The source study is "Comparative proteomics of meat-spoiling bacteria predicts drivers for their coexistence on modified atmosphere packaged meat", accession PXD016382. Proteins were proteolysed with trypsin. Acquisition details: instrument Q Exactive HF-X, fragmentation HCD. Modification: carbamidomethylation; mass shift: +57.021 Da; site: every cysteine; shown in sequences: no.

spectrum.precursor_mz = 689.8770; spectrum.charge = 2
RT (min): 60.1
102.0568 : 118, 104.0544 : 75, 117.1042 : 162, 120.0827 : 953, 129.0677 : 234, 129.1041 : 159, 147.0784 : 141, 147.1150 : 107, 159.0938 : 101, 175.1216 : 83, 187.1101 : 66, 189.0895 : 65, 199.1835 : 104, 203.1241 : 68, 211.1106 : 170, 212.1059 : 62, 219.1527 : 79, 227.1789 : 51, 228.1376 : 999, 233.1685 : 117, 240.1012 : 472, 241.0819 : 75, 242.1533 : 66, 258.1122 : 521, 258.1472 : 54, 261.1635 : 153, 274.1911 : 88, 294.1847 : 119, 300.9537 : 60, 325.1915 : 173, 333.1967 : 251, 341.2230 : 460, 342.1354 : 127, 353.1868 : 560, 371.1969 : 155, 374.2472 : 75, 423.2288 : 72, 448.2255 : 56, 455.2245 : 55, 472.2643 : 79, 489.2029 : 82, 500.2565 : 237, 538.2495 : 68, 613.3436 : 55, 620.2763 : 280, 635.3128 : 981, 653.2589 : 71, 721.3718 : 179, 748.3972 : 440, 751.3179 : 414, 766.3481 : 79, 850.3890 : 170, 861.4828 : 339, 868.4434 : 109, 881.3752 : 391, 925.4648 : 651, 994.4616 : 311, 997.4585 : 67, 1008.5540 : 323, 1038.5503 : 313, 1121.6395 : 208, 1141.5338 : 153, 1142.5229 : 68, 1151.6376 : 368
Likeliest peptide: EQLFLLPDEFK
Estimated confidence: almost certain
Other possibilities: n/a
Chemical formula: C66H99N13O19; Error: +15.5 ppm; Matched intensity: 48%; Organism: Brochothrix thermosphacta; Neutral mass: 1377.739 Da; Order not fixed by the main ion series: E1-Q2, P7-D8
Peak identities: y1 = 147.1150; y2 = 294.1847; y3 = 423.2288; y5 = 635.3128; y6 = 748.3972; y7 = 861.4828; y8 = 1008.5540; y9 = 1121.6395; b2 = 258.1122; b3 = 371.1969; y1-H2O = 129.1041; b2-H2O = 240.1012; b2-NH3 = 241.0819; b3-H2O = 353.1868; b4-H2O = 500.2565; b5-H2O = 613.3436; a1 = 102.0568; LL-CO internal = 199.1835; LL internal = 227.1789; LF-CO internal = 233.1685; QL internal = 242.1533; LF internal = 261.1635; PDE internal = 342.1354; LFL internal = 374.2472; PDEF internal = 489.2029; Imm-F = 120.0827
Further peaks fit a co-eluting peptide: VQLIGFGNFEVR (2+), giving y1 = 175.1216; b2 = 228.1376; y2 = 274.1911; b3 = 341.2230; y6 = 721.3718; y7 = 868.4434; y8 = 925.4648; y9 = 1038.5503; y10 = 1151.6376